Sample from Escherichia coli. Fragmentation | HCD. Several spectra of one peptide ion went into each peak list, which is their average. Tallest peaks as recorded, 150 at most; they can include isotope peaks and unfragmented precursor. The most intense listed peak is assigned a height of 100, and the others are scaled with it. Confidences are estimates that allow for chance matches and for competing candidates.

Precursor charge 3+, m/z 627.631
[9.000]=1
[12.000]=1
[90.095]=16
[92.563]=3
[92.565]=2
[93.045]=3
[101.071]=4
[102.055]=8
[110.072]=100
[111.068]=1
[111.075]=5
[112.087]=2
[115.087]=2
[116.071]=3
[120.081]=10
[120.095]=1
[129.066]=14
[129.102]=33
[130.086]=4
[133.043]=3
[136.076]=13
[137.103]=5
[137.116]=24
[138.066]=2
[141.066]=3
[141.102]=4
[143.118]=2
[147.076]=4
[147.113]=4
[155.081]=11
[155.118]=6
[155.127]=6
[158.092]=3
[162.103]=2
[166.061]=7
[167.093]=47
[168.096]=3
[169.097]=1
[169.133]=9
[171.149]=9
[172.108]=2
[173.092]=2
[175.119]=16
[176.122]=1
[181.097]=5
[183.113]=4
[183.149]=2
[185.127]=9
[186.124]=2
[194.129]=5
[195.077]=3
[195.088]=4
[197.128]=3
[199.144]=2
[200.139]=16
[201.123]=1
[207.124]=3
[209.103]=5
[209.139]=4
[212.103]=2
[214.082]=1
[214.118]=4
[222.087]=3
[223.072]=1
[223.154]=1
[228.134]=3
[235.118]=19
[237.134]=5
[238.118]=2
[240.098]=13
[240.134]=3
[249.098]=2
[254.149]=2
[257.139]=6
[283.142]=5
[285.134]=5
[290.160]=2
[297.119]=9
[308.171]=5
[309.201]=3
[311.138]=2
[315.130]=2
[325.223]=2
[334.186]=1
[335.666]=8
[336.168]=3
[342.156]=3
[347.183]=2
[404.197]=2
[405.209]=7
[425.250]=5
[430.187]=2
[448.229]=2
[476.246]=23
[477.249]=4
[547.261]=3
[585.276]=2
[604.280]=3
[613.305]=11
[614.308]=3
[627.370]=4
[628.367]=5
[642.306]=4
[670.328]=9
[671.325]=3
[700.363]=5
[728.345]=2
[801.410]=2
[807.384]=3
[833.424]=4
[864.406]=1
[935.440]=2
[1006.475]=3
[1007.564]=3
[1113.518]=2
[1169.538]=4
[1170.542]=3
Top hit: EQGLHFYAAGHH(cam)ATER [fairly confident]; or EQGLHFYAAGH(cam)HATER [doubtful]
Same sequence; the site is what is uncertain.
Elemental formula: C82H117N27O25; Calculated mass: 1879.8714 Da; Matched intensity: 39%
Ions assigned (best match): 175.119 y1, 405.209 y3, 476.246 y4, 670.328 y5, 335.666 y5^2+, 807.384 y6, 404.197 y6^2+, 864.406 y7, 935.440 y8, 1006.475 y9, 1169.538 y10, 585.276 y10^2+, 315.130 b3, 283.142 b5^2+, 158.092 y1-17, 240.098 b2-18, 297.119 b3-18, 547.261 b5-18, 102.055 a1, 308.171 internal GLH, 101.071 immonium Q, 110.072 immonium H, 112.087 immonium R-17, 120.081 immonium F, 136.076 immonium Y, 111.075 immonium H 13C, 176.122 y1 13C, 336.168 y5^2+ 13C, 477.249 y4 13C, 671.325 y5 13C, 1170.542 y10 13C